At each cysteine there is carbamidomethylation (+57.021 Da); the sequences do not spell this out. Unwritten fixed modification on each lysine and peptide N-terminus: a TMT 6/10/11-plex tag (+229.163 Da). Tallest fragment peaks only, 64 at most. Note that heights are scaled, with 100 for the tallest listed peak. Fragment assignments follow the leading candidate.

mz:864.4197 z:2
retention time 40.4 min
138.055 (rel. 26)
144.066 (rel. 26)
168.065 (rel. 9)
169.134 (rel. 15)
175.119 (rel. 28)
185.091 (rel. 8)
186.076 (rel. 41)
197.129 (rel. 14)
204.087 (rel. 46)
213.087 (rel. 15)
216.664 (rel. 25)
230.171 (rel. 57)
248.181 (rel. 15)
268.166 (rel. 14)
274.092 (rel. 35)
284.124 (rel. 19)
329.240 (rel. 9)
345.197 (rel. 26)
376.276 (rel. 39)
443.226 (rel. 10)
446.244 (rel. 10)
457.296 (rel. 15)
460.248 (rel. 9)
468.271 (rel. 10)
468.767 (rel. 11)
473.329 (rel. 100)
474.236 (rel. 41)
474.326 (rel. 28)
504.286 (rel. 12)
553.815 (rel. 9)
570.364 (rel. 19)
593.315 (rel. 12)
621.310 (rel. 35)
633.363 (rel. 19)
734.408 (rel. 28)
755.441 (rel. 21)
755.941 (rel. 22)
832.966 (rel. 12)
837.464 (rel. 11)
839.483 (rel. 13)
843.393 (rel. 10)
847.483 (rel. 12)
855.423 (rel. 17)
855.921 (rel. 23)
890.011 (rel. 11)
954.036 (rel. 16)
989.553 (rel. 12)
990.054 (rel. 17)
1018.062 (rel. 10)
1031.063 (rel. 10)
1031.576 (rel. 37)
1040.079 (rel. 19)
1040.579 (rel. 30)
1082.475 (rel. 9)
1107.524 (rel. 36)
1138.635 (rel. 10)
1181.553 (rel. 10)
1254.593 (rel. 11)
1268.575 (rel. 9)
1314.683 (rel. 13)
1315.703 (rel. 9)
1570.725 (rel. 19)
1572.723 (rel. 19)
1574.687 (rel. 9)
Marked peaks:
230.171,tag ion
474.236,b2
1107.524,y10
621.310,b3
175.119,y1
345.197,b1
855.921,precursor-H2O²⁺+i
855.423,precursor-H2O²⁺
593.315,a3
1254.593,y11
1181.553,b8
446.244,a2
443.226,y4-NH3
1268.575,b9
1082.475,b7
460.248,y4
Best match: DEFPCGFVSPTSR (high)
PTMs: only the fixed ones
Elemental formula: C73[13C]4H115N18[15N]O24S
Cleavages seen: 7 of 12
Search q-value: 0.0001
Source protein: Dedicator of cytokinesis 11 (Dock11, A0A0G2JV16)
Protein positions: 1213-1225
Order not shown by the fragments: P4-F7, P10-S12

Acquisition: Organism: Rattus norvegicus. The sample: material: adenohypophysis; multiplexed conditions: negative control and GnRH (gonadorelin) treated. The proteins underwent trypsin digestion. Spectra were recorded on Q Exactive HF using HCD fragmentation.